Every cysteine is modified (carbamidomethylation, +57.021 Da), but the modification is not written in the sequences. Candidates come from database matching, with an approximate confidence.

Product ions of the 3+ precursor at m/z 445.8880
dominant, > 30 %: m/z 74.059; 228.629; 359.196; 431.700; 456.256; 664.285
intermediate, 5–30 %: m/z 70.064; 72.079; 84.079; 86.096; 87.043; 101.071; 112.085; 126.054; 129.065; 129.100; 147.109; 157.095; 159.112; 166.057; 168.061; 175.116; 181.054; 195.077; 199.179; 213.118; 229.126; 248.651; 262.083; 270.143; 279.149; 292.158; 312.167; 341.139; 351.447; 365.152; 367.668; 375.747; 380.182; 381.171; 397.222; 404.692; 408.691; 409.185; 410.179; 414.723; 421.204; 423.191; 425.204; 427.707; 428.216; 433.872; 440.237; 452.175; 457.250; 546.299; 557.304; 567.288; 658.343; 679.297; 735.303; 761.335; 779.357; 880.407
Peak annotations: {"y1 +R": 175.116, "y3 +PS": 359.196, "y4 +P": 456.256, "y4(2+)": 228.629, "y5 +T": 557.304, "y5(2+)": 279.149, "y6 +T": 658.343, "b3 +KYE": 421.204, "b6 +EQT": 779.357, "b7 +T": 880.407, "b6-H2O": 761.335, "b6-H2O(2+)": 381.171, "b7-H2O(2+)": 431.700, "Imm-P": 70.064, "Imm-T": 74.059, "Imm-K-NH3": 84.079, "Imm-Q": 101.071, "Imm-R-NH3": 112.085}
Top hit: KYEEQTTPPSR
Assignment confidence: high
Also possible: none
Mass error: -3.3 ppm | Explained intensity: 43% | Cleavages seen: 6 of 10 | Precursor neutral mass: 1334.642 Da | Order not fixed by the main ion series: K1-E3, E4-Q5, P9-S10

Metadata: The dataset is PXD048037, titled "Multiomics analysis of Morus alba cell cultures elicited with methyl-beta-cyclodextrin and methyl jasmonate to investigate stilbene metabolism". The analysed material came from Morus alba. Sample details: material: suspension culture cells; extract: total protein, phenol extraction, tryptic digest. The proteins were cleaved with trypsin. Run on 6550 iFunnel Q-TOF LC/MS, fragmented with CID.